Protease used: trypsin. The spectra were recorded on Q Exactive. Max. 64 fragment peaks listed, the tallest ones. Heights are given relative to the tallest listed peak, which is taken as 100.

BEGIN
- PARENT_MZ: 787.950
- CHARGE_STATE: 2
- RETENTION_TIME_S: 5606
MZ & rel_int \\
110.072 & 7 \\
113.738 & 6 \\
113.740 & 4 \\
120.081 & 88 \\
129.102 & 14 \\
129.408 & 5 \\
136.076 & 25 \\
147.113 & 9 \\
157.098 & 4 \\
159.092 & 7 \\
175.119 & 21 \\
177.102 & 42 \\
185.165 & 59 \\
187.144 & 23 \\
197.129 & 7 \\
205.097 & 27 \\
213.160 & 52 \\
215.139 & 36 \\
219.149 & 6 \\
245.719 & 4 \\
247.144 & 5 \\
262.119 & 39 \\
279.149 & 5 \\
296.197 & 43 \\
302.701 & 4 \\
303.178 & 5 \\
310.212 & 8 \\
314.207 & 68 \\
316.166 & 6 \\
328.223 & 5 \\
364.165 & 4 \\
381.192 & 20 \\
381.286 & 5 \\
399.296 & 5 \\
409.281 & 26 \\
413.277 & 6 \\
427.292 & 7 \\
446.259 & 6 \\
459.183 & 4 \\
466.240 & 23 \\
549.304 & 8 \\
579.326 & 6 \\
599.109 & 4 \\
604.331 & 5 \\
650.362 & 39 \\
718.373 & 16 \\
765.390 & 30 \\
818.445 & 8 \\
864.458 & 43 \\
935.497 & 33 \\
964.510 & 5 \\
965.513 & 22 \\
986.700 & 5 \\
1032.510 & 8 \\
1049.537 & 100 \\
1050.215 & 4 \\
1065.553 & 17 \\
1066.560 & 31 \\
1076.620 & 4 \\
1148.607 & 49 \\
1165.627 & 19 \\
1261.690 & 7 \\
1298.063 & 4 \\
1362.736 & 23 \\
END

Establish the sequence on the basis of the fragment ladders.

The uncharged mass of the precursor at m/z 787.950 (2+) is 1573.885 Da.

y series (read from the C-terminus; start 19.018, water plus a proton):
y1 175.119: +156.101 = R
y2 303.178: +128.059 = Q
y3 466.240: +163.062 = Y
y4 579.326: +113.086 = L/I
y5 650.362: +71.036 = A
y6 765.390: +115.028 = D
y7 864.458: +99.068 = V
y8 935.497: +71.039 = A
y9 1049.537: +114.040 = N
y10 1148.607: +99.070 = V
y11 1261.690: +113.083 = L/I
y12 1362.736: +101.046 = T
MH+ - last y ion: 212.16 = a gap, perhaps L/I + V

b-ion ladder, read starting at the N-terminus, from a single proton (1.007):
b2 213.160: +212.153 = a gap, perhaps L/I + V
b3 314.207: +101.047 = T
b4 427.292: +113.085 = L/I

Sequence with mass gaps: [212.153 Da]TLVNAVDALYQR. I and L are not distinguished.

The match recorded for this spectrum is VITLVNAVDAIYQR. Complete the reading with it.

212.153 Da is VI, whose residues add up to 212.152.
Whole peptide: calculated 1573.883 Da, measured 1573.885.

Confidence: very high, 99%
Peak identities:
immonium Y 136.076
y1 175.119
a2 185.165
int. IT-CO 187.144
int. IT-H2O 197.129
b2 213.160
int. IT 215.139
b3-H2O 296.197
y2 303.178
int. ITL-H2O 310.212
b3 314.207
int. ITL 328.223
a4 399.296
b4-H2O 409.281
b4 427.292
y3 466.240
y4 579.326
y5 650.362
y6 765.390
y7 864.458
y8 935.497
y9-NH3 1032.510
y9 1049.537
y10 1148.607
y11 1261.690
y12 1362.736